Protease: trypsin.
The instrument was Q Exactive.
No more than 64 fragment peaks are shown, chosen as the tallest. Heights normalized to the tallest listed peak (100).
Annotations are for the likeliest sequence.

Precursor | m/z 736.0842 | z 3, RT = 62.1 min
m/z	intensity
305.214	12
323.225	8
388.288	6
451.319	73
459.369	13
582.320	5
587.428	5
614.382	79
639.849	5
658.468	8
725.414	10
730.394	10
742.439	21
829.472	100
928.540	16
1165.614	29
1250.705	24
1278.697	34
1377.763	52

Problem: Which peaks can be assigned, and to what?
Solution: 451.319 [y1], 614.382 [y2], 742.439 [y3], 829.472 [y4], 928.540 [y5], 1165.614 [b7], 1278.697 [b8], 639.849 [b8(2+)], 1377.763 [b9], 725.414 [y3-17], 1250.705 [a8], 305.214 [cleaved tag]

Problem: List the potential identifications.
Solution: (+304.21)-LREFEEGLVSQYK(+304.21)
Confidence in the match: 99%
Also possible: n/a